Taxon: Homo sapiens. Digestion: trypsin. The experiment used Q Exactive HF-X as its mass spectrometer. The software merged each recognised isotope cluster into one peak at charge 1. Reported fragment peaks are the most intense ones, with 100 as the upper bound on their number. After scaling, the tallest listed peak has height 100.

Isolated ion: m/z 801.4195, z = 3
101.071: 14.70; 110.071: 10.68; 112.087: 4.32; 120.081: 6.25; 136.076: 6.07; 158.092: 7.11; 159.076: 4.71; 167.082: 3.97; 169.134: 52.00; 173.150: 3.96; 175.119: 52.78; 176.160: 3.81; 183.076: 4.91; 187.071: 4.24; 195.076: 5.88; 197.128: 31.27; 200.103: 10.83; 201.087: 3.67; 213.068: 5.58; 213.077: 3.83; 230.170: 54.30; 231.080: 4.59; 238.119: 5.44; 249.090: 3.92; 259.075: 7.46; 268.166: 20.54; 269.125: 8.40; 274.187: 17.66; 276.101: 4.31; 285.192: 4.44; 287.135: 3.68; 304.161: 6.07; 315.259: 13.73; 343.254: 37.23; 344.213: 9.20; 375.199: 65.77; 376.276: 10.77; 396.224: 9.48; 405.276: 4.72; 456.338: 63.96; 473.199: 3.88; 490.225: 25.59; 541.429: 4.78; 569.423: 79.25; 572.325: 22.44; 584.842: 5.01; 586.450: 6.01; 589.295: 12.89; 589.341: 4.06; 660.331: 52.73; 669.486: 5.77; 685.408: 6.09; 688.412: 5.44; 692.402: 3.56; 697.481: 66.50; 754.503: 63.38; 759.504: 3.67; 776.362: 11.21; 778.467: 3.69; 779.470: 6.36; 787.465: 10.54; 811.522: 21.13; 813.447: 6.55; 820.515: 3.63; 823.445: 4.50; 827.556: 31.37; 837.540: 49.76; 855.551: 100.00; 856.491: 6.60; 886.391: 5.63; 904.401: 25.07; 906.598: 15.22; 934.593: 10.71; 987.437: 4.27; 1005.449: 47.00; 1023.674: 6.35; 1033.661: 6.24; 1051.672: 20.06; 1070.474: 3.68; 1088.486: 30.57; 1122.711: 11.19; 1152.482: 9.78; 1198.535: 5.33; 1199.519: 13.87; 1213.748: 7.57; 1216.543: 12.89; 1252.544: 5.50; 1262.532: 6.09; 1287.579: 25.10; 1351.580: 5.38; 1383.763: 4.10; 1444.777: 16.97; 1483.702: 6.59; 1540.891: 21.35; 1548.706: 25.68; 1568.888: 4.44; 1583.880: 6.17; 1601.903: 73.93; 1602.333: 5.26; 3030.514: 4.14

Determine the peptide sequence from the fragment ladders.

Taking the precursor at m/z 801.4195 with its charge of 3+, we get a neutral mass of 2401.237 Da.

Beginning at water plus a proton (19.018), read the y ions from the C-terminus:
y1 175.119: +156.101 = R
y2 304.161: +129.042 = E
y3 375.199: +71.038 = A
y4 490.225: +115.026 = D
y5 589.295: +99.070 = V
y6 660.331: +71.036 = A
y8 904.401: +244.070 = perhaps D + E, or M(+15.99) + P (order unknown)
y9 1005.449: +101.048 = T
y10 1152.482: +147.033 = M(+15.99)
y12 1351.580: +199.098 = perhaps A + Q (order unknown)
Gap between the last y ion and the whole peptide (MH+): 1050.66 = an open gap

b ladder, starting at 1.007 for a proton, read from the N-terminus:
b1 343.254: +342.247 = L/I with the terminal +229.16
b2 456.338: +113.084 = L/I
b3 569.423: +113.085 = L/I
b4 697.481: +128.058 = Q
b5 754.503: +57.022 = G
b6 855.551: +101.048 = T
b8 1051.672: +196.121 = perhaps P + V (order unknown)
b9 1122.711: +71.039 = A

Between the cleavages of b 1122.711 and y 1152.482, by the precursor mass: 128.06 = Q

Partial sequence: (tmt)-LLLQGT[196.121]AQM(ox)T[244.070]AVDAER. Any L could be I.

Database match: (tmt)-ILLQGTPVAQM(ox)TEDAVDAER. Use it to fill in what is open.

The gap of 196.121 is PV, calculated 196.121.
The gap of 244.070 is ED, calculated 244.070.
Calculated mass 2401.236 Da; observed 2401.237 Da.

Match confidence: 0.99
Peak identities: 101.071 -> Imm-Q, 112.087 -> Imm-R-NH3, 158.092 -> y1-NH3, 159.076 -> int. GT, 169.134 -> int. PV-CO, 175.119 -> y1, 183.076 -> int. AE-H2O, 187.071 -> int. DA, 197.128 -> int. PV, 200.103 -> int. AQ, 201.087 -> int. AE, 230.170 -> whole tag, 231.080 -> int. M(ox)T-H2O, 249.090 -> int. M(ox)T, 268.166 -> int. PVA, 276.101 -> int. QM(ox), 287.135 -> y2-NH3, 304.161 -> y2, 315.259 -> a1, 343.254 -> b1, 375.199 -> y3, 396.224 -> int. PVAQ, 456.338 -> b2, 473.199 -> y4-NH3, 490.225 -> y4, 541.429 -> a3, 569.423 -> b3, 589.295 -> y5, 660.331 -> y6, 669.486 -> a4, 697.481 -> b4, 754.503 -> b5, 827.556 -> a6, 837.540 -> b6-H2O, 855.551 -> b6, 886.391 -> y8-H2O, 904.401 -> y8, 934.593 -> b7-H2O, 987.437 -> y9-H2O, 1005.449 -> y9, 1023.674 -> a8, 1033.661 -> b8-H2O, 1051.672 -> b8, 1088.486 -> y10-CH4SO, 1122.711 -> b9, 1152.482 -> y10, 1216.543 -> y11-CH4SO, 1262.532 -> y11-H2O, 1287.579 -> y12-CH4SO, 1351.580 -> y12, 1483.702 -> y14-CH4SO